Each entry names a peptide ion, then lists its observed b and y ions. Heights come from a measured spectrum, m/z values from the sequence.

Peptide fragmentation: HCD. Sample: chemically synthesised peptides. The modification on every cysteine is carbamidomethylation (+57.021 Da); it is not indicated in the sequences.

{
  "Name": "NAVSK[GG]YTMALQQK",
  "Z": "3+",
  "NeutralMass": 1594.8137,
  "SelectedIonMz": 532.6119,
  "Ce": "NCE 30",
  "ms2": [[147.113,34,"y1"],[186.087,57,"b2"],[275.171,24,"y2"],[285.156,42,"b3"],[403.230,23,"y3"],[516.314,45,"y4"],[587.351,100,"y5"],[612.824,25,"y9++"],[656.340,50,"y10++"],[705.874,29,"y11++"],[718.392,66,"y6"],[741.393,15,"y12++"],[819.439,48,"y7"],[982.503,58,"y8"]]
}

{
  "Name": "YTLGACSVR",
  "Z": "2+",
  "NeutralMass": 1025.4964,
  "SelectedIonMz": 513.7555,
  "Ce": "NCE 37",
  "ms2": [[175.119,15,"y1"],[265.118,14,"b2"],[274.187,3,"y2"],[361.219,6,"y3"],[521.250,15,"y4"],[592.287,16,"y5"],[649.309,100,"y6"],[762.393,79,"y7"],[863.440,26,"y8"]]
}

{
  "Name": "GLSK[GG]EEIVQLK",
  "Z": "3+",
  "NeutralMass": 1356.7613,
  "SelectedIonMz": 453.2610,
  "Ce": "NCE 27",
  "ms2": [[147.113,18,"y1"],[171.113,31,"b2"],[244.166,5,"y4++"],[258.145,5,"b3"],[260.197,24,"y2"],[300.708,5,"y5++"],[315.166,4,"b5++"],[388.255,30,"y3"],[487.324,100,"y4"],[550.819,12,"y8++"],[594.335,82,"y9++"],[600.408,54,"y5"],[629.325,7,"b5"],[650.877,5,"y10++"],[729.451,35,"y6"],[758.368,31,"b6"],[858.493,53,"y7"],[871.452,6,"b7"]]
}

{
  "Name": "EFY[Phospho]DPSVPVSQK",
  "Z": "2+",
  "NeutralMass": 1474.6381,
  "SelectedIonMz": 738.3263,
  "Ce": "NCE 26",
  "ms2": [[147.113,5,"y1"],[275.171,2,"y2"],[277.118,4,"b2"],[362.203,11,"y3"],[421.243,5,"y8++"],[461.272,2,"y4"],[520.148,3,"b3"],[558.325,100,"y5"],[635.175,4,"b4"],[657.393,7,"y6"],[673.805,4,"y11++"],[744.425,6,"y7"],[819.260,2,"b6"],[841.478,38,"y8"],[918.328,9,"b7"],[956.505,11,"y9"],[1199.534,13,"y10"]]
}

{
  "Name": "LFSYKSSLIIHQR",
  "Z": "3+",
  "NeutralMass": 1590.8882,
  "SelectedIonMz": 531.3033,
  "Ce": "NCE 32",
  "ms2": [[175.119,19,"y1"],[220.622,19,"y3++"],[261.160,24,"b2"],[277.164,16,"y4++"],[303.178,22,"y2"],[333.706,2,"y5++"],[348.192,5,"b3"],[390.248,3,"y6++"],[440.236,67,"y3"],[477.280,12,"y8++"],[541.327,39,"y9++"],[553.320,70,"y4"],[622.859,18,"y10++"],[639.350,3,"b5"],[666.375,100,"y11++"],[709.396,3,"b12++"],[726.382,3,"b6"],[739.909,40,"y12++"],[779.489,10,"y6"],[813.414,10,"b7"],[866.521,18,"y7"],[926.498,20,"b8"],[953.553,50,"y8"],[1039.582,9,"b9"],[1081.648,9,"y9"]]
}